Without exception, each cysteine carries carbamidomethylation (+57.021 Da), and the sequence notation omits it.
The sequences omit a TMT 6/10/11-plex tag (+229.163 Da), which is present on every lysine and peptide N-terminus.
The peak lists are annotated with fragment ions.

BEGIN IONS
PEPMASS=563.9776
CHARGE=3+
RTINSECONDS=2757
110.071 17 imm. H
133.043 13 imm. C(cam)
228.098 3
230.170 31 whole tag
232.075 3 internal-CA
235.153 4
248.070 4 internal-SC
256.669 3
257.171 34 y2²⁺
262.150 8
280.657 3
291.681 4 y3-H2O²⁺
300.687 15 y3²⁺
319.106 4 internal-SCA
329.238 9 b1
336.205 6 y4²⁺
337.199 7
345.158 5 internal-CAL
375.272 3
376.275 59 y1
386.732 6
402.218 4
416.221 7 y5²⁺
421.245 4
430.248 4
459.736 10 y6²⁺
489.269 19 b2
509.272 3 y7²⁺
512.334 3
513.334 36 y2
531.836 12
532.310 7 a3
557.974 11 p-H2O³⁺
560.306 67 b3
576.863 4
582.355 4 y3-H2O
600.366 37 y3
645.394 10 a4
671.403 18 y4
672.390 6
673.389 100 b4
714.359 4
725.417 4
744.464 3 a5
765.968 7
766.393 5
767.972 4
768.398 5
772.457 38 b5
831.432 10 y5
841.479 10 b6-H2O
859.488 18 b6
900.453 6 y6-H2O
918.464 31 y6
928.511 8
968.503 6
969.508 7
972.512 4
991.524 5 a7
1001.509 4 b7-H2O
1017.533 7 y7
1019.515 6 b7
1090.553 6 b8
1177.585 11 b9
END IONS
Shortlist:
1. VCALVSCASHK (firm)
PTMs: only the fixed ones; Theoretical neutral mass: 1688.9108 Da; Explained intensity: 84%; Bond coverage: 10 of 10; Order not shown by the fragments: none

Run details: The sample derives from Felis catus. The sample: material: kidney medulla. Protease for the digest: trypsin. Acquisition was done on Orbitrap Fusion Lumos.